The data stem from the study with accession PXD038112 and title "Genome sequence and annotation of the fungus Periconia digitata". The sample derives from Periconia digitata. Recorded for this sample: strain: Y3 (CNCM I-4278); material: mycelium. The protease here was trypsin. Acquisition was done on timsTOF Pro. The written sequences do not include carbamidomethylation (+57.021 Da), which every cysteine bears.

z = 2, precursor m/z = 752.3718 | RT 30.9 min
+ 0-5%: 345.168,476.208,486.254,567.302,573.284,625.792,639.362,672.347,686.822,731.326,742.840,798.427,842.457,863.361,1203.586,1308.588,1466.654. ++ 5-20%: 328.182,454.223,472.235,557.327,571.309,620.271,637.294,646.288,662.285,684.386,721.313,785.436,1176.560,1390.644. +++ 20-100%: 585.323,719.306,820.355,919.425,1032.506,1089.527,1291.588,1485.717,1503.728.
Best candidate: IVDSGLVTGWDDAR - 0.99
Mods: none; Molecular formula: C65H102N18O23; Theoretical neutral mass: 1502.7365 Da; Bonds covered: 10 of 13; Order taken from the database: D11-R14
Annotated peaks: [(328.18, "b_3"), (454.22, "b_5-H2O"), (472.24, "b_5"), (476.21, "y_4"), (557.33, "a_6"), (585.32, "b_6"), (637.29, "y_12-H2O(2+)"), (646.29, "y_12(2+)"), (662.29, "y_5"), (684.39, "b_7"), (686.82, "y_13-H2O(2+)"), (719.31, "y_6"), (785.44, "b_8"), (820.36, "y_7"), (842.46, "b_9"), (919.43, "y_8"), (1032.51, "y_9"), (1089.53, "y_10"), (1176.56, "y_11"), (1291.59, "y_12"), (1390.64, "y_13"), (1503.73, "precursor")]